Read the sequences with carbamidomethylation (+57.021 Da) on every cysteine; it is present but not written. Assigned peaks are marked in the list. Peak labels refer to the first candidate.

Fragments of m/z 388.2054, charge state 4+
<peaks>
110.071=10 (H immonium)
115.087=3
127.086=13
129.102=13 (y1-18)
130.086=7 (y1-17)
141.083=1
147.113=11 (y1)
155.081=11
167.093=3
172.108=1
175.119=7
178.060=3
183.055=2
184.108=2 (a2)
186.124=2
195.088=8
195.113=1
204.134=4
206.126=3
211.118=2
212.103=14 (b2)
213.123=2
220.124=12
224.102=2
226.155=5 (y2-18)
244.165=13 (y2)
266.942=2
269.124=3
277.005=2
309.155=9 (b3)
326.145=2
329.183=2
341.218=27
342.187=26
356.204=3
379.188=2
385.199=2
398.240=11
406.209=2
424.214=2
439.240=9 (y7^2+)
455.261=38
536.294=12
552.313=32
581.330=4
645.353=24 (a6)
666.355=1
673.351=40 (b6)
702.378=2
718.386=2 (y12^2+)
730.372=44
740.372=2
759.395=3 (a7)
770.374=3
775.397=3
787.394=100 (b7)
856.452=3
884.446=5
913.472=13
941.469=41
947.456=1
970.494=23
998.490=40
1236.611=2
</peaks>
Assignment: NPPNIHNFIQMPK (90%)
Mods: none
Elemental formula: C70H108N20O18S
Calculated monoisotopic mass: 1548.7871 Da
Error: +3.5 ppm
Matched intensity: 38%
Order not fixed by the main ion series: N4-H6, F8-M11

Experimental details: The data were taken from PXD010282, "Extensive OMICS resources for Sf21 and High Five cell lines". Species listed for the study: Spodoptera frugiperda and Trichoplusia ni. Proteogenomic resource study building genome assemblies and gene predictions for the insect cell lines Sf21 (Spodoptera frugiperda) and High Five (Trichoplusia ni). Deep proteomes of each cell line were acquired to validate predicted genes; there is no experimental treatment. Sample details: strain: Sf21; material: cells; extract: tryptic peptides, high pH reversed-phase prefractionated; method: MaxQuant Andromeda peak list, HCD FTMS. Digest: trypsin. The peak lists were processed by MaxQuant, which moves fragments of known charge to their 1+ m/z.